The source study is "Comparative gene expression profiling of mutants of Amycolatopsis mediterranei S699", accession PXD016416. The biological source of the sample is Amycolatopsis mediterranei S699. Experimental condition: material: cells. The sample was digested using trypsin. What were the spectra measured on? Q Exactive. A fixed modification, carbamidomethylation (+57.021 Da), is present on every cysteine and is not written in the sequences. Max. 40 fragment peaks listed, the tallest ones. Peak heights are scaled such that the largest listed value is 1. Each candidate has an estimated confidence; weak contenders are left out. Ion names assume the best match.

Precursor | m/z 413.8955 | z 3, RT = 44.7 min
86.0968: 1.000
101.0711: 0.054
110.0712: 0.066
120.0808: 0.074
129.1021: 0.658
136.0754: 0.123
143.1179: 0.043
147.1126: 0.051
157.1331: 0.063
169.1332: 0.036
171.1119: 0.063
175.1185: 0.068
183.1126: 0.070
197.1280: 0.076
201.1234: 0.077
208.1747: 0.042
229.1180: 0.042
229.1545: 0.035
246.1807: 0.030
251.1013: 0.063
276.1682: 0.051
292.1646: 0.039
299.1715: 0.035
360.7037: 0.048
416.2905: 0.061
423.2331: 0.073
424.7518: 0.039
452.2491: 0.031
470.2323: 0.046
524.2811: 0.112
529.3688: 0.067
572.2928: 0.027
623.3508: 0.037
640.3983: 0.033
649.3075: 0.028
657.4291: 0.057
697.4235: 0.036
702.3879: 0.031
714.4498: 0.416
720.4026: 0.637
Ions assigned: 175.1185 [y(1)+ +R], 276.1682 [y(2)+ +T], 423.2331 [y(3)+ +F], 524.2811 [y(4)+ +T], 623.3508 [y(5)+ +V], 720.4026 [y(6)+ +P], 360.7037 [y(6)++], 424.7518 [y(7)++ +K], 229.1180 [b(2)+ +LD], 702.3879 [y(6)-H2O+], 201.1234 [a(2)+], 169.1332 [internal-PV-CO], 197.1280 [internal-PV], 292.1646 [internal-YK], 86.0968 [imm(L/I)], 120.0808 [imm(F)], 136.0754 [imm(Y)]
Rank 1: LDYKPVTFTR (confidence 99%)
Modifications: none
Mass error: -1.0 ppm
Share of listed intensity explained: 55%
Protein: Succinate dehydrogenase flavoprotein subunit (sdhA, A0A9R0U6C3)
Position in protein: 567-576
Stretches of unproven order: L1-D2